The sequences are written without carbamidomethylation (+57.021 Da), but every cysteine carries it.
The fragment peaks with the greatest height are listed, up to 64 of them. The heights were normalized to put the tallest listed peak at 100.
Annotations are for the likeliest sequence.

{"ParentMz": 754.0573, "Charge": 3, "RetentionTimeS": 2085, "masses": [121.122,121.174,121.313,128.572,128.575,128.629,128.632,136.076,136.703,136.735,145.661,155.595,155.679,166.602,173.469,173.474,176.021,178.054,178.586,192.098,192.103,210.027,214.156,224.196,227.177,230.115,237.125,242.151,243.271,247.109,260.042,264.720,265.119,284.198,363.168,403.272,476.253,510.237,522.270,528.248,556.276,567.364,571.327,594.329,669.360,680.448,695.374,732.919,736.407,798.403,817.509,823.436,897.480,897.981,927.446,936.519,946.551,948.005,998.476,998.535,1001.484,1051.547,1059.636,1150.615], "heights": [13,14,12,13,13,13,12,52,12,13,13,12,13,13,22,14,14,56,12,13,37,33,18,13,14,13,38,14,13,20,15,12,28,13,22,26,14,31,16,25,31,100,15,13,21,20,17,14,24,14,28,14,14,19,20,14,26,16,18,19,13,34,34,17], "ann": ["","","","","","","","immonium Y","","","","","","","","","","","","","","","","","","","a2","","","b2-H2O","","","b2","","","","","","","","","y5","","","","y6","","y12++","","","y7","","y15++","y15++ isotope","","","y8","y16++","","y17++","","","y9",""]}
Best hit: YTTTDDVEYIIEHLPPVVR
Chance of being right: 99%
PTMs: none
Elemental formula: C103H158N24O33
Bonds covered: 9 of 18
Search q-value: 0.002
From protein: Cysteine desulfurase (nifS, Q1Q2D8)
Position in protein: 356-374
Residues whose order the peaks leave open: Y1-T2, D5-V7, E8-I10, P15-R19

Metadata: The specimen is from Candidatus Kuenenia stuttgartensis. Experimental condition: run type: fraction series; strain: CSTR1; material: cell extract; extract: size exclusion fraction F3 (0.5 mL); fraction: F3. Proteolysis was carried out with trypsin. Measured on Orbitrap Fusion (HCD).